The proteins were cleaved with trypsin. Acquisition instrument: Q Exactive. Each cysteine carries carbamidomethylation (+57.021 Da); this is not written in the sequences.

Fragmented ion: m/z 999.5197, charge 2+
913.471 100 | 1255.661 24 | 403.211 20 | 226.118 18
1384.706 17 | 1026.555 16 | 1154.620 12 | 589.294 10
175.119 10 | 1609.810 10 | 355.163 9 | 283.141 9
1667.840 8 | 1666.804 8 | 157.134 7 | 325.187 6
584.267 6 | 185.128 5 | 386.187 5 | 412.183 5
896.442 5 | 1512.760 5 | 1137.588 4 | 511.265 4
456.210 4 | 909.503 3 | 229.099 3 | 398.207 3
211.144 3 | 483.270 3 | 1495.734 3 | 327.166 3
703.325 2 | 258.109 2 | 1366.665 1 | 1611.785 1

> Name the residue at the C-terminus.
Arginine, R.

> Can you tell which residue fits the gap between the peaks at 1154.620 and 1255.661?
A gap of 101.041 fits threonine (T), residue mass 101.048.

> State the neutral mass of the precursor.
1997.025 Da, from (m/z − 1.00728) × 2.

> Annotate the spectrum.
157.134 (a2) | 175.119 (y1) | 185.128 (b2) | 211.144 (internal-IP) | 226.118 (internal-PQ) | 229.099 (internal-PM) | 258.109 (internal-QE) | 283.141 (internal-GPQ) | 325.187 (internal-PLN) | 355.163 (internal-PQE) | 386.187 (y3-17) | 403.211 (y3) | 412.183 (internal-GPQE) | 456.210 (internal-PQET) | 511.265 (internal-PLNW) | 584.267 (internal-PQETQ) | 589.294 (y4) | 703.325 (y5) | 896.442 (y7-17) | 913.471 (y7) | 1026.555 (y8) | 1137.588 (y9-17) | 1154.620 (y9) | 1255.661 (y10) | 1384.706 (y11) | 1495.734 (y12-17) | 1512.760 (y12) | 1609.810 (y13)

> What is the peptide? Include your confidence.
ALFGPQETQIPLNWPMR (confidence 0.99)

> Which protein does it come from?
Probable leucine-rich repeat receptor-like serine/threonine-protein kinase At3g14840 (LRR-RLK, C0LGN2), residues 756 to 772; number of other genes with the same peptide: 4.